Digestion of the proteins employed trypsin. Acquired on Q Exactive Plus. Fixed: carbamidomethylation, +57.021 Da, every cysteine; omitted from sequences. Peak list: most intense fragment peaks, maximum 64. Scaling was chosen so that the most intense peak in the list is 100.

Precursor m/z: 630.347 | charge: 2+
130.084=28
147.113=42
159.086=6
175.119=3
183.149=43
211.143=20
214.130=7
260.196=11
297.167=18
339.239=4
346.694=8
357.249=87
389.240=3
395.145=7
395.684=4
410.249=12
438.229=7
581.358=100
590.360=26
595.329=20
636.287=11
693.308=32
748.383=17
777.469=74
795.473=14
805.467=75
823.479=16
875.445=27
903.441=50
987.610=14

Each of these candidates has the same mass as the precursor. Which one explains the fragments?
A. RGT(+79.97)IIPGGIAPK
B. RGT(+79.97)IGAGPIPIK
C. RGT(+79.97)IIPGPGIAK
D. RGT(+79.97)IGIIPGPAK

Final answer: B, RGT(+79.97)IGAGPIPIK. Count of matched b and y ions: 3 for A, 9 for B, 3 for C and 3 for D.

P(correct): 0.99
Peak annotations: precursor-H3PO4++ 581.358 | y3+ 357.249 | b9-H3PO4+ 805.467 | b9+ 903.441 | int PI-CO 183.149 | y1+ 147.113 | b7+ 693.308 | a9+ 875.445 | int PI 211.143 | b7-H3PO4+ 595.329 | b3-H3PO4+ 297.167 | b4-H3PO4+ 410.249 | b6+ 636.287 | y2+ 260.196 | b8-H3PO4++ 346.694 | b2+ 214.130 | b3+ 395.145 | b8++ 395.684 | y3-H2O+ 339.239